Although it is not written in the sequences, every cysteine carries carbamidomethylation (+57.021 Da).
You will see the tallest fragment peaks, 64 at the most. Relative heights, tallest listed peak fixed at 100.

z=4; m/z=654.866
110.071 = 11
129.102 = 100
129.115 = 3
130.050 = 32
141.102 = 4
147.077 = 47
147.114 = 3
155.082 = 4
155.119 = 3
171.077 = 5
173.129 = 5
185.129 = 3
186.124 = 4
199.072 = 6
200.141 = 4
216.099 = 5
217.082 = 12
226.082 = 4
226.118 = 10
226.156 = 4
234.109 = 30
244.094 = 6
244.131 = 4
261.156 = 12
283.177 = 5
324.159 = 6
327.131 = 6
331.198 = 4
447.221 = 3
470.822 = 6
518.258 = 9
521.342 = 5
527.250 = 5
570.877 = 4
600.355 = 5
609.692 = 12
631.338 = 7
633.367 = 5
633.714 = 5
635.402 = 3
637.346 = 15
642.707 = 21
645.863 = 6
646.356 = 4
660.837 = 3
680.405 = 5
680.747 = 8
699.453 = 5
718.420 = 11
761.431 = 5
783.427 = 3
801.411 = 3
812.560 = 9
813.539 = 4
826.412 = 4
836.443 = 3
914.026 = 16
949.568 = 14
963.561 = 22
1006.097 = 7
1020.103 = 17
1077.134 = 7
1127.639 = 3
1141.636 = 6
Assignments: 147.077 [y1], 234.109 [y2], 699.453 [b6], 470.822 [b8++], 521.342 [b9++], 570.877 [b10++], 635.402 [b11++], 914.026 [b16++], 609.692 [b16+++], 963.561 [b17++], 642.707 [b17+++], 1020.103 [b18++], 680.405 [b18+++], 1077.134 [b19++], 718.420 [b19+++], 1141.636 [b20++], 761.431 [b20+++], 130.050 [y1-NH3], 216.099 [y2-H2O], 217.082 [y2-NH3], 226.082 [internal-NE-H2O], 244.094 [internal-NE], 129.115 [immonium R]
Matches:
* SKRTLLIKTVETRDGQVINETSQ [near certain]
Chemical formula: C110H194N34O39; Explained intensity: 46%; Bond coverage: 12 of 22; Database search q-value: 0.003; Protein match: Vimentin (VIM, P08670); Residues: 438-460; Stretches of unproven order: S1-L6, I7-K8, T12-Q16

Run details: The sample is from Homo sapiens. Conditions of this sample: strain: BT245; material: cells; genotype: H3K27M mutant (parental); health: diffuse midline glioma, H3K27-altered; treatment: untreated; medium: tumour stem medium; extract: HLA class I immunoprecipitation (W6/32). Sample preparation did not include digestion with a protease. Acquisition: HCD on Orbitrap Exploris 480.